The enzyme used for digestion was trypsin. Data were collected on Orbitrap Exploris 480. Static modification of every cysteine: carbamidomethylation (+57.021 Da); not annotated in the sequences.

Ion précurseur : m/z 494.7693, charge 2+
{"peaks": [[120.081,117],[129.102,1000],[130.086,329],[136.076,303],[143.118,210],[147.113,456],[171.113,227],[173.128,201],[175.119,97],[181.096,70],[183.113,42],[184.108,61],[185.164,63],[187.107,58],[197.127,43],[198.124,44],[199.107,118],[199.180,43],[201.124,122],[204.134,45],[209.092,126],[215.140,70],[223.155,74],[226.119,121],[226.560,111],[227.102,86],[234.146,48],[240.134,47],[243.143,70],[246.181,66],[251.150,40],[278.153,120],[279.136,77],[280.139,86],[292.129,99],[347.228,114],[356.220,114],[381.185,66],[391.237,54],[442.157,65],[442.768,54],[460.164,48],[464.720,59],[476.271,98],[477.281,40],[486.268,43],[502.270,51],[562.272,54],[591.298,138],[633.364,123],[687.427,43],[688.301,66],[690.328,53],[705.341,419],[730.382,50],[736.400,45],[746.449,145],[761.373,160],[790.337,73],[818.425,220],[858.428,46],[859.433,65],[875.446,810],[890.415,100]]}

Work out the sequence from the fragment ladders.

The precursor is at m/z 494.7693, its charge is 2+, and its neutral mass is 987.524 Da.

In the y series, reading runs from the C-terminus and begins at water plus a proton (19.018):
y1 147.113: +128.095 = K
y2 246.181: +99.068 = V
y3 347.228: +101.047 = T
y4 476.271: +129.043 = E
y5 591.298: +115.027 = D
y6 705.341: +114.043 = N
y7 818.425: +113.084 = L/I
y8 875.446: +57.021 = G
MH+ minus the last y ion: 113.09 = L/I

It matches LGLNDETVK, which is 987.524 Da by calculation. The steps do not tell L from I, so the letters chosen there are not shown by the ladders.

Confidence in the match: 99%
Peak assignments:
129.10 → y1-H2O
875.45 → y8
147.11 → y1
705.34 → y6
130.09 → y1-NH3
171.11 → b2
818.43 → y7
143.12 → a2
591.30 → y5
347.23 → y3
476.27 → y4
246.18 → y2
460.16 → internal-NDET
858.43 → y8-NH3